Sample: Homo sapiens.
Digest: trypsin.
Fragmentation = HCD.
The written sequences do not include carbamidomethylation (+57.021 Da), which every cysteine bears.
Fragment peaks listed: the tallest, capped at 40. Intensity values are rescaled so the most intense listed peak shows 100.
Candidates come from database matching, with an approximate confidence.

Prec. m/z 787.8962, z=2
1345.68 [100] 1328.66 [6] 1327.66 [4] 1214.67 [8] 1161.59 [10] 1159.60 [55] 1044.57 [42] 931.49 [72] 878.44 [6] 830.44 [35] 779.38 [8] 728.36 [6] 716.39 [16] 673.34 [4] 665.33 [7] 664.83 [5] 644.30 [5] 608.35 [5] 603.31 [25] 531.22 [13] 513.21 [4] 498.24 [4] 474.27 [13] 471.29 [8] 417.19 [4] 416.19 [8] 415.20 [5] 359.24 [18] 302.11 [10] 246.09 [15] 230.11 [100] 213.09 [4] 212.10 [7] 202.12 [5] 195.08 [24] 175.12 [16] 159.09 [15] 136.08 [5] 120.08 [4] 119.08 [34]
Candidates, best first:
- TQWDLTNIQ[Deamidated]DAIR 99%
Modifications: deamidation on Q9; Chemical formula: C68H107N19O24; Calculated monoisotopic mass: 1573.7736 Da; Mass error: +2.7 ppm; Backbone bonds with an ion: 10 of 12; Protein: Pseudouridylate synthase TRUB2, mitochondrial (TRUB2, O95900); Precursor neutral mass: 1573.778 Da; Order not fixed by the main ion series: T1-Q2, A11-I12
Fragment assignments: 159.09 (immonium W), 175.12 (y1), 202.12 (a2), 212.10 (b2-H2O), 213.09 (b2-NH3), 230.11 (b2), 302.11 (int. WD), 359.24 (y3), 415.20 (int. WDL), 416.19 (b3), 474.27 (y4), 513.21 (b4-H2O), 531.22 (b4), 603.31 (y5), 644.30 (b5), 664.83 (y11-NH3^2+), 665.33 (y11-NH3^2+ iso1), 673.34 (y11^2+), 716.39 (y6), 728.36 (y12-H2O^2+), 779.38 (precursor-NH3^2+), 830.44 (y7), 931.49 (y8), 1044.57 (y9), 1159.60 (y10), 1327.66 (y11-H2O), 1328.66 (y11-NH3), 1345.68 (y11)